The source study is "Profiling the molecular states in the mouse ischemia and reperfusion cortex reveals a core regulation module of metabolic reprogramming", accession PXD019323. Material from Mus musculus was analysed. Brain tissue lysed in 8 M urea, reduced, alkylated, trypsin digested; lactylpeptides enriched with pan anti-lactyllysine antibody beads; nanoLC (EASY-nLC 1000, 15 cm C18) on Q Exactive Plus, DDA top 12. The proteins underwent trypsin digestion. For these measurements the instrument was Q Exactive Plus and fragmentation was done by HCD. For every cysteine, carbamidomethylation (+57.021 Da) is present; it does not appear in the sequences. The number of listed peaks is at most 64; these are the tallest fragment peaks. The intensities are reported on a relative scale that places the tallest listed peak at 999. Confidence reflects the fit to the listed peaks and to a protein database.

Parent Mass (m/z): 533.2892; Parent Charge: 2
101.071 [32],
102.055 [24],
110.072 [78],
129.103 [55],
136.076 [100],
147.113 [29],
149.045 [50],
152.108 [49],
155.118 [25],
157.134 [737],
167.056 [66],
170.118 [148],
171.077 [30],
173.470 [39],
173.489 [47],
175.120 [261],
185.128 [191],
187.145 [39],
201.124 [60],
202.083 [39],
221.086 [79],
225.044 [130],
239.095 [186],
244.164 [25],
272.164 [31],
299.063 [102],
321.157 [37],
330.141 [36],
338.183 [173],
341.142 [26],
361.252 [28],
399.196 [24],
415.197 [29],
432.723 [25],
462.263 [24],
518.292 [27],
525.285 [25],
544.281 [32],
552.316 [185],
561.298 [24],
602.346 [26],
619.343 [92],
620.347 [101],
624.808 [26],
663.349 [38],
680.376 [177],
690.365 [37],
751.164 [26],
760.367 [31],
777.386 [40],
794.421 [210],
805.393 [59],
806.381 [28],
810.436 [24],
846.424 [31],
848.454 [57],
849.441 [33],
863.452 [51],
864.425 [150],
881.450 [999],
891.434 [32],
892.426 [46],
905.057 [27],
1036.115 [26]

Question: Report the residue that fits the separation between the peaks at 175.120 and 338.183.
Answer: The observed gap, 163.063, agrees with the residue mass of tyrosine (Y), 163.063.

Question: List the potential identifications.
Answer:
1. ALSNQK[hydroxyisobutyryl]YR 90%

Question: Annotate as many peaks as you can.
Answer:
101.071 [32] [Imm-Q],
102.055 [24] [?],
110.072 [78] [?],
129.103 [55] [?],
136.076 [100] [Imm-Y],
147.113 [29] [?],
149.045 [50] [?],
152.108 [49] [?],
155.118 [25] [?],
157.134 [737] [a(2)],
167.056 [66] [?],
170.118 [148] [?],
171.077 [30] [?],
173.470 [39] [?],
173.489 [47] [?],
175.120 [261] [y(1)],
185.128 [191] [b(2)],
187.145 [39] [?],
201.124 [60] [int(LS)],
202.083 [39] [int(SN)],
221.086 [79] [?],
225.044 [130] [?],
239.095 [186] [?],
244.164 [25] [a(3)],
272.164 [31] [b(3)],
299.063 [102] [?],
321.157 [37] [y(2)-NH3],
330.141 [36] [int(SNQ)],
338.183 [173] [y(2)],
341.142 [26] [?],
361.252 [28] [?],
399.196 [24] [?],
415.197 [29] [?],
432.723 [25] [?],
462.263 [24] [?],
518.292 [27] [?],
525.285 [25] [?],
544.281 [32] [?],
552.316 [185] [y(3)],
561.298 [24] [?],
602.346 [26] [?],
619.343 [92] [?],
620.347 [101] [?],
624.808 [26] [?],
663.349 [38] [y(4)-NH3],
680.376 [177] [y(4)],
690.365 [37] [?],
751.164 [26] [?],
760.367 [31] [?],
777.386 [40] [y(5)-NH3],
794.421 [210] [y(5)],
805.393 [59] [?],
806.381 [28] [?],
810.436 [24] [?],
846.424 [31] [?],
848.454 [57] [?],
849.441 [33] [?],
863.452 [51] [?],
864.425 [150] [y(6)-NH3],
881.450 [999] [y(6)],
891.434 [32] [?],
892.426 [46] [?],
905.057 [27] [?],
1036.115 [26] [?]

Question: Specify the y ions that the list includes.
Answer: y1, y2, y3, y4, y5 and y6.

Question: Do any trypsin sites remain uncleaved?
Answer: Zero missed sites.